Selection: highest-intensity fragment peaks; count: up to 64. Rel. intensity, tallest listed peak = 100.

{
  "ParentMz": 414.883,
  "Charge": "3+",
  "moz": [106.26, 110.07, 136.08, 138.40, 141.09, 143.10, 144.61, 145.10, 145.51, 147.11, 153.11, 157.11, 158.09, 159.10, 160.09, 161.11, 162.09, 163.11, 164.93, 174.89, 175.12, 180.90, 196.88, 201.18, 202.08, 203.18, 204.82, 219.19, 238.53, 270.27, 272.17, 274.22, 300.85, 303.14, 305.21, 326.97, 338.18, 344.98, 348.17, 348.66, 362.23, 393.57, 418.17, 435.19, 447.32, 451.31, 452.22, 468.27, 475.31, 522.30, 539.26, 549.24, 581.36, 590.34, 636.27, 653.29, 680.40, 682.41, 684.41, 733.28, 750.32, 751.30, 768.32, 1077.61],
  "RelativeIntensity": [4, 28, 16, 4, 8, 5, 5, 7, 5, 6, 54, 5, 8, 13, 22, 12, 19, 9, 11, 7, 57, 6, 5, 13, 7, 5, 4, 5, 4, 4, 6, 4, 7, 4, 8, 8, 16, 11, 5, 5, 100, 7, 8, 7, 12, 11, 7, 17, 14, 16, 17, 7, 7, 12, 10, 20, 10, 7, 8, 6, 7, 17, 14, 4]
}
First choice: [+304.2054]-GLDNSNYR - 99%
Modified residues: an iTRAQ 8-plex tag on the N-terminus | Monoisotopic mass: 1241.6307 Da | Intensity explained: 46% | Bonds covered: 7 of 7 | Organism: Phaeodactylum tricornutum | Neutral mass: 1241.627 Da
Peak annotations:
| m/z | ion |
|---|---|
| 362.23 | b1 |
| 175.12 | y1 |
| 653.29 | y5 |
| 539.26 | y4 |
| 751.30 | y6-NH3 |
| 136.08 | imm. Y |
| 338.18 | y2 |
| 475.31 | b2 |
| 768.32 | y6 |
| 590.34 | b3 |
| 447.32 | a2 |
| 636.27 | y5-NH3 |
| 305.21 | intact tag |
| 158.09 | y1-NH3 |
| 750.32 | y6-H2O |
| 452.22 | y3 |
| 435.19 | y3-NH3 |
| 202.08 | int(NS) |
| 157.11 | y1-H2O |

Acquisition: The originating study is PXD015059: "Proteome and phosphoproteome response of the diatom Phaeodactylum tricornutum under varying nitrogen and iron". The biological material was derived from Phaeodactylum tricornutum. Sample details: material: cells. Enzymatic digestion was performed using trypsin. Acquisition was done on LTQ Orbitrap Velos.